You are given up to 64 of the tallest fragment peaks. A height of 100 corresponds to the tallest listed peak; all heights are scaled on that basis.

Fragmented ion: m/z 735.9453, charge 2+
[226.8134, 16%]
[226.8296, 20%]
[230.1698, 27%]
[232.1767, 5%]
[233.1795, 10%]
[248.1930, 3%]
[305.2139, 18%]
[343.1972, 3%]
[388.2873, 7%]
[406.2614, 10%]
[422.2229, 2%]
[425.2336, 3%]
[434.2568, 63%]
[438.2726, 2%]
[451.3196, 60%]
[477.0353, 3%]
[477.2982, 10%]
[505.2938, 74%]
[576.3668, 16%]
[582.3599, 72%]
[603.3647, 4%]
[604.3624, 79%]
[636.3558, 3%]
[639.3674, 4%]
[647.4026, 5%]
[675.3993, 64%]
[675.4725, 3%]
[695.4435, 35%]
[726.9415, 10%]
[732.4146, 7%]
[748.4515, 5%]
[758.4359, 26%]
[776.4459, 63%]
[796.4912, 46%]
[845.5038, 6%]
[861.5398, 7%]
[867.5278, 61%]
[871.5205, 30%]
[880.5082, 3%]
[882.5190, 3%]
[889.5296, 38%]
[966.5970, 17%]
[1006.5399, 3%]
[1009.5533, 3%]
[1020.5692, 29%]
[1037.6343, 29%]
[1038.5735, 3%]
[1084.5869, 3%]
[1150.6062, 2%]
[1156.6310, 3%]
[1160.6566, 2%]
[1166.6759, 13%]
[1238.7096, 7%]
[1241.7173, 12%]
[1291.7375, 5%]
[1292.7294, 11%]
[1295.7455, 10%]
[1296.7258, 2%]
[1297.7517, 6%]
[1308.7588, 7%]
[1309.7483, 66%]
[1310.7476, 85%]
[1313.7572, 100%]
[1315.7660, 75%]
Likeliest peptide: [TMTpro]-EAVATIMK[TMTpro], probability 99%
Modifications: a TMTpro tag on the N-terminus and a TMTpro tag on K8
Molecular formula: C53[13C]14H117N11[15N]4O18S
Calculated mass: 1469.8773 Da
Mass error: -0.8 ppm
Intensity explained: 61%
Bond coverage: 7 of 7
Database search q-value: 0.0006
From protein: Large ribosomal subunit protein bL17 (rplQ, Q6MJ37)
Protein's organism: Bdellovibrio bacteriovorus
Observed mass: 1469.876 Da
Order not fixed by the main ion series: none
Peak identities: {"305.2139": "intact tag", "343.1972": "int. AVAT", "406.2614": "a1", "434.2568": "b1", "451.3196": "y1", "477.2982": "a2", "505.2938": "b2", "576.3668": "a3", "582.3599": "y2", "604.3624": "b3", "647.4026": "a4", "675.3993": "b4", "695.4435": "y3", "726.9415": "parent-H2O++", "748.4515": "a5", "758.4359": "b5-H2O", "776.4459": "b5", "796.4912": "y4", "861.5398": "a6", "867.5278": "y5", "871.5205": "b6-H2O", "889.5296": "b6", "966.5970": "y6", "1020.5692": "b7", "1037.6343": "y7"}

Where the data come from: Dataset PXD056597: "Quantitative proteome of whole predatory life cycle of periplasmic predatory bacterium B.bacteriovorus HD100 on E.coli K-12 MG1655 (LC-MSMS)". Sampled organism(s): Bdellovibrio bacteriovorus HD100. Sample conditions: strain: HD100 and K-12 MG1655; material: cell pellet; genotype: wild type; medium: Ca/HEPES buffer. The protease here was trypsin. What were the spectra measured on? Orbitrap Fusion Lumos.